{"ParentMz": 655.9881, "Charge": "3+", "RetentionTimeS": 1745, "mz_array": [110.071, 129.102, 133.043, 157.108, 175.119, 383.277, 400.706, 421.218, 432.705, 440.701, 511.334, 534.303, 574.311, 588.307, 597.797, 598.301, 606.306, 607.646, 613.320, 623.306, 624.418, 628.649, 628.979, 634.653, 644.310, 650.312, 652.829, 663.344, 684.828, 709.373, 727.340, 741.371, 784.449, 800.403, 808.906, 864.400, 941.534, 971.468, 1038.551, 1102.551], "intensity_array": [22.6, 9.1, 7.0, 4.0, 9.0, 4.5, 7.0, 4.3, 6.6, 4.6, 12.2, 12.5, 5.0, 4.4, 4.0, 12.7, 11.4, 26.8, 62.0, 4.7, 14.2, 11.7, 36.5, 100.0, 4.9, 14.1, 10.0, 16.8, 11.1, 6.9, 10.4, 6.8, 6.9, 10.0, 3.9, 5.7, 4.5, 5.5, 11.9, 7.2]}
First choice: RILQLC(cam)M(ox)GNHELYM(ox)R - 0.99
Molecular formula: C82H136N26O24S3 | Calculated mass: 1964.9383 Da | Explained intensity: 61% | Bond coverage: 9 of 14 | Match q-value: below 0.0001 | From protein: Ezrin (EZR, P15311) | Measured neutral mass: 1964.942 Da | Residues whose order the peaks leave open: R1-L3, M7-N9, Y13-M14
Peak labels: 175.119 -> y1, 598.301 -> y4, 727.340 -> y5, 864.400 -> y6, 432.705 -> y6^2+, 383.277 -> b3, 511.334 -> b4, 624.418 -> b5, 784.449 -> b6, 1102.551 -> b9, 684.828 -> b11^2+, 741.371 -> b12^2+, 157.108 -> y1-H2O, 421.218 -> y3-CH4SO, 534.303 -> y4-CH4SO, 663.344 -> y5-CH4SO, 800.403 -> y6-CH4SO, 400.706 -> y6-CH4SO^2+, 971.468 -> y8-CH4SO, 1038.551 -> b9-CH4SO, 634.653 -> precursor-CH4SO^3+, 650.312 -> precursor-NH3^3+, 110.071 -> immonium H, 133.043 -> immonium C(cam)

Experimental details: Sampled organism(s): Homo sapiens. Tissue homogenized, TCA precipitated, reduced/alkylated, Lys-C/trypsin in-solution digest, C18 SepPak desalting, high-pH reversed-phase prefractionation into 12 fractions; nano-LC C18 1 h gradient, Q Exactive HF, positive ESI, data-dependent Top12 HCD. The sample: material: right atrium biopsy; clinical group: mitral valve regurgitation; fraction: 5. Proteins were subjected to digestion with trypsin. Precursors were fragmented using HCD.